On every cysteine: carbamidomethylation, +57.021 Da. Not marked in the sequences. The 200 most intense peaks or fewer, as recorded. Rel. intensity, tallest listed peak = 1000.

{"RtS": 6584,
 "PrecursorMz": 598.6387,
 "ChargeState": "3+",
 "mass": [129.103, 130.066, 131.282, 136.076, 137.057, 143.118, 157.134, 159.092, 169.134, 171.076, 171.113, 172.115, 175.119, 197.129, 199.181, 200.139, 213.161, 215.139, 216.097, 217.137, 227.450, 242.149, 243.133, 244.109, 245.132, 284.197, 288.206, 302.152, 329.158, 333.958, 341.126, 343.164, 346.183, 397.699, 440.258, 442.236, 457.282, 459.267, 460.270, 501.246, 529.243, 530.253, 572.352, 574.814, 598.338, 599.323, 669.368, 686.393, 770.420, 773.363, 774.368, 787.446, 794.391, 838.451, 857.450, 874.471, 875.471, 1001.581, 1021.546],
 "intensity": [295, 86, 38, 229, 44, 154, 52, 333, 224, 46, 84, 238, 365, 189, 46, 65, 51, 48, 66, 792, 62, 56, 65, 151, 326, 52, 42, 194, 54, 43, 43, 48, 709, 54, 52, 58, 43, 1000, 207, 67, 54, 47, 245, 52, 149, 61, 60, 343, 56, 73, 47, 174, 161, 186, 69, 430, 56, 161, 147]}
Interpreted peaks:
y1+ +R: 175.12
y3+ +GN: 346.18
y4+ +L: 459.27
y5+ +I: 572.35
y6+ +N: 686.39
y7+ +T: 787.45
y8+ +S: 874.47
y9+ +F: 1021.55
b2+ +ML: 245.13
b3+ +G: 302.15
b7+: 773.36
y3-NH3+: 329.16
y4-NH3+: 442.24
y6-NH3+: 669.37
y7-NH3+: 770.42
y8-NH3+: 857.45
a2+: 217.14
LG-CO internal: 143.12
LG internal: 171.11
TN internal: 216.10
GW internal: 244.11
LGL internal: 284.20
immonium W: 159.09
y4+ isotope: 460.27
b7+ isotope: 774.37
y8+ isotope: 875.47
Interpretation: MLGLDGWFSTNILGNR [high]
Elemental formula: C80H124N22O23S
Monoisotopic mass: 1792.8930 Da
Precursor mass error: +0.7 ppm
Matched intensity: 67%
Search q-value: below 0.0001
Protein: Myo-inositol-1-phosphate synthase (MXAN_0452, Q1DF51)
Organism: Myxococcus xanthus
Measured neutral mass: 1792.894 Da
Order taken from the database: M1-L2, L4-W7, G14-N15

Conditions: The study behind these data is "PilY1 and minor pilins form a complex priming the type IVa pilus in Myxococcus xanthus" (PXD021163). Source species: Myxococcus xanthus DK 1622. Sample conditions: strain: DK1622 derivative. The peptides come from proteins digested with trypsin. The mass spectrometer used for acquisition was Q Exactive.